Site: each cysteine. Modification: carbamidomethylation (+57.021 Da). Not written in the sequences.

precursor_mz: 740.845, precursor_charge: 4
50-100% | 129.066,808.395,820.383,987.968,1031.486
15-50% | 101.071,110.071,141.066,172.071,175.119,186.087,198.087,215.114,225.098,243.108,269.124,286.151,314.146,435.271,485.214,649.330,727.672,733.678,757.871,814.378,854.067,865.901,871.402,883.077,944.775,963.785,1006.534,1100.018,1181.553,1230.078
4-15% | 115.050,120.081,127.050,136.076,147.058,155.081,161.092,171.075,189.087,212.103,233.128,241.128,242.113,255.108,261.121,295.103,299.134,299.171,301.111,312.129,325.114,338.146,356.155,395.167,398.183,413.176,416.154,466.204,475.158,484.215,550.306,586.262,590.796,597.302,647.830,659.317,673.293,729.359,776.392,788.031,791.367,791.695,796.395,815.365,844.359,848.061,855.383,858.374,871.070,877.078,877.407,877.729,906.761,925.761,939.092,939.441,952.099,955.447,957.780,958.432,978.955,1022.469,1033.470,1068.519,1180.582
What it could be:
* AGGGASTPYHSPFDTGYTFRNPEDIFR | confident, 99%
Molecular formula: C133H186N36O42; Calculated monoisotopic mass: 2959.3525 Da; Source protein: DnaJ homolog subfamily B member 8 (DNAJB8, Q8NHS0); Measured neutral mass: 2959.351 Da
Interpreted peaks: 175.119 y1 +R, 435.271 y3 +IF, 776.392 y6 +PED, 597.302 y9^2 +FRN, 647.830 y10^2 +T, 729.359 y11^2 +Y, 757.871 y12^2 +G, 808.395 y13^2 +T, 865.901 y14^2 +D, 939.441 y15^2 +F, 987.968 y16^2 +P, 1031.486 y17^2 +S, 1100.018 y18^2 +H, 733.678 y18^3, 1181.553 y19^2 +Y, 788.031 y19^3, 1230.078 y20^2 +P, 820.383 y20^3, 854.067 y21^3 +T, 883.077 y22^3 +S, 906.761 y23^3 +A, 925.761 y24^3 +G, 944.775 y25^3 +G, 963.785 y26^3 +G, 129.066 b2 +AG, 186.087 b3 +G, 243.108 b4 +G, 314.146 b5 +A, 673.293 b14^2, 978.955 y16-H2O^2, 225.098 b4-H2O, 484.215 b7-H2O, 101.071 a2, 215.114 a4, 286.151 a5, 115.050 internal GG, 161.092 internal ST-CO, 171.075 internal ST-H2O, 172.071 internal GGG, 189.087 internal ST, 212.103 internal NP, 233.128 internal PY-CO, 261.121 internal PY, 398.183 internal PYH, 485.214 internal PYHS, 110.071 imm H, 120.081 imm F, 136.076 imm Y

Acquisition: Sampled organism(s): Homo sapiens. Sample conditions: material: ejaculated spermatozoa. The protein sample was treated with trypsin for digestion. How were the ions fragmented? By HCD.